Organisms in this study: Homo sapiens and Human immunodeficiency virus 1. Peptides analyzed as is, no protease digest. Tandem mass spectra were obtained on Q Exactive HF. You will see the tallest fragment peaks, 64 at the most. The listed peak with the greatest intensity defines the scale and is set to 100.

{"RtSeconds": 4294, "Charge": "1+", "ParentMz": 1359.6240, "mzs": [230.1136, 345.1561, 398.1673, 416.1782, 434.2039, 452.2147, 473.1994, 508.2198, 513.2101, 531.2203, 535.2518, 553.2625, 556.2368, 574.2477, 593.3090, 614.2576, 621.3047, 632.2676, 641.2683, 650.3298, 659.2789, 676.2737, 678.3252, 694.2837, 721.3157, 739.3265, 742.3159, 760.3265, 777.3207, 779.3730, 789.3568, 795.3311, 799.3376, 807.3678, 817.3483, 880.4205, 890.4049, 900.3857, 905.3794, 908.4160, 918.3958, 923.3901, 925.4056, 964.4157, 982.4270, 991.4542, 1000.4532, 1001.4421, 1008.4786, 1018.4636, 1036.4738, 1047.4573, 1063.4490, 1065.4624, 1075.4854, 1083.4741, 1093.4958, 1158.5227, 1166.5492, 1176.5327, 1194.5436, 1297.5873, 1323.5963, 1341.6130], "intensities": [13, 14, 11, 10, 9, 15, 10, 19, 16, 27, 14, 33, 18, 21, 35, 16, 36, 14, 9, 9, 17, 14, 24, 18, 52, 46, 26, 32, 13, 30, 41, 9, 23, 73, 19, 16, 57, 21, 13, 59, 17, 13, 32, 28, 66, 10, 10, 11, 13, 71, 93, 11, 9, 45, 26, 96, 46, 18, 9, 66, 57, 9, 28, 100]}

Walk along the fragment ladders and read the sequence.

The 1+ precursor at m/z 1359.6240 corresponds to a neutral mass of 1358.617 Da.

y-ion series, C-terminus onward, starting at 19.018 (water plus a proton):
y ion 452.2147: +433.1969 = an unread stretch
y ion 553.2625: +101.0478 = T
y ion 739.3265: +186.0640 = a gap that could be W, or A + D, or E + G
y ion 925.4056: +186.0791 = W
y ion 982.4270: +57.0214 = G
y ion 1083.4741: +101.0471 = T
MH+ exceeds the last y ion by 276.15, corresponding to a gap that could be L/I + Y

Beginning at a proton (1.007), read the b ions from the N-terminus:
b ion 621.3047: +620.2974 = an unread stretch
b ion 678.3252: +57.0205 = G
b ion 807.3678: +129.0426 = E
b ion 908.4160: +101.0482 = T
b ion 1036.4738: +128.0578 = Q
b ion 1093.4958: +57.0220 = G
b ion 1194.5436: +101.0478 = T
Delta mass, final b ion to full peptide (MH+ minus water): 147.07 = F

Combined: <276.15>TGWGETQGTF. These steps give only the mass of each gap.

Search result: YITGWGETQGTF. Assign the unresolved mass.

276.15 Da is YI, whose residues add up to 276.147.
Calculated mass 1358.614 Da; observed 1358.617 Da.

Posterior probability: 99%
Peak annotations:
230.1136 → int TQ
345.1561 → int TGW
416.1782 → int GETQ
434.2039 → y4-H2O
452.2147 → y4
553.2625 → y5
593.3090 → a5
621.3047 → b5
650.3298 → a6
678.3252 → b6
721.3157 → y7-H2O
739.3265 → y7
779.3730 → a7
789.3568 → b7-H2O
807.3678 → b7
880.4205 → a8
890.4049 → b8-H2O
908.4160 → b8
925.4056 → y8
964.4157 → y9-H2O
982.4270 → y9
1008.4786 → a9
1018.4636 → b9-H2O
1036.4738 → b9
1065.4624 → y10-H2O
1075.4854 → b10-H2O
1083.4741 → y10
1093.4958 → b10
1166.5492 → a11
1176.5327 → b11-H2O
1194.5436 → b11
1341.6130 → parent-H2O